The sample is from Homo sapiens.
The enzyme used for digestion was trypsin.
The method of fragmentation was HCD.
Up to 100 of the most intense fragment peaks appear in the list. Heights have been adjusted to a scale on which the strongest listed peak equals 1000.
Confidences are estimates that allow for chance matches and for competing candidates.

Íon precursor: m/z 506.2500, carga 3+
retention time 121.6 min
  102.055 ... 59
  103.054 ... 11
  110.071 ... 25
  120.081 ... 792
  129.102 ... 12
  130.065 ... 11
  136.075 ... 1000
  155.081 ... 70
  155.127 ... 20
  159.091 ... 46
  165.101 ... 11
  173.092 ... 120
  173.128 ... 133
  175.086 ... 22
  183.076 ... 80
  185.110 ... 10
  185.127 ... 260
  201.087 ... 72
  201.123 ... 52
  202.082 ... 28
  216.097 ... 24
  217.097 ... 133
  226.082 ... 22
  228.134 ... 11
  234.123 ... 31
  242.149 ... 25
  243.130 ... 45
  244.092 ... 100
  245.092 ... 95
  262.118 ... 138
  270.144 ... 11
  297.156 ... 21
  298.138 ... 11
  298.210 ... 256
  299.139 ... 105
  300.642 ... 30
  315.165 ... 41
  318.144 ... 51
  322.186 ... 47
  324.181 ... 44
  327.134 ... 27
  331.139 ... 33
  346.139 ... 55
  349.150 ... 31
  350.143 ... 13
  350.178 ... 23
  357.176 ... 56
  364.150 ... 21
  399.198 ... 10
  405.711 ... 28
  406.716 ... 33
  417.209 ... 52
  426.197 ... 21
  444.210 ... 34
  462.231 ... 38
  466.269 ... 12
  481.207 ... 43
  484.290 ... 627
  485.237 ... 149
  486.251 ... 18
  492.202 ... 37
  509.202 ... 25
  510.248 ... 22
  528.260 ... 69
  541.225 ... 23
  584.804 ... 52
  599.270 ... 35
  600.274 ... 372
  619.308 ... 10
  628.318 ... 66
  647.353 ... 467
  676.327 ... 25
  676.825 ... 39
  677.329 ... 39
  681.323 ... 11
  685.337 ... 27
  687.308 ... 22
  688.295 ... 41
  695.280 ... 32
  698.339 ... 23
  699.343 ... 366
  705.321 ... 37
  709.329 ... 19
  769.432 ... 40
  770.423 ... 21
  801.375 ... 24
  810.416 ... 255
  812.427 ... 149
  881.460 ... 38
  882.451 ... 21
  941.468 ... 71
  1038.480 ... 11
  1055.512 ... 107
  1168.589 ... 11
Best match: FNSLNELVDFYR (very likely, 90%)
PTMs: none
Formula: C70H101N17O21
Calculated monoisotopic mass: 1515.7358 Da
Precursor mass error: -5.0 ppm
Bond coverage: 9 of 11
Order not fixed by the main ion series: F10-R12
Interpreted peaks: 102.055 = immonium E; 120.081 = immonium F; 136.075 = immonium Y; 173.128 = int. SL-CO; 201.123 = int. SL; 202.082 = int. NS; 216.097 = int. NE-CO; 226.082 = int. NE-H2O; 228.134 = int. LN; 234.123 = a2+; 243.130 = y3++; 244.092 = int. NE; 245.092 = b2-NH3+; 262.118 = b2+; 297.156 = int. NSL-H2O; 300.642 = y4++; 315.165 = int. NSL; 331.139 = b3-H2O+; 349.150 = b3+; 350.178 = y5++; 357.176 = int. LNE; 406.716 = y6++; 444.210 = int. SLNE; 462.231 = b4+; 528.260 = y8++; 584.804 = y9++; 600.274 = y4+; 619.308 = y10-H2O++; 628.318 = y10++; 676.327 = y11-H2O++; 676.825 = y11-NH3++; 677.329 = y11-NH3++ iso1; 685.337 = y11++; 687.308 = b6-H2O+; 688.295 = b6-NH3+; 699.343 = y5+; 705.321 = b6+; 801.375 = b7-NH3+; 812.427 = y6+; 941.468 = y7+; 1038.480 = y8-NH3+; 1055.512 = y8+; 1168.589 = y9+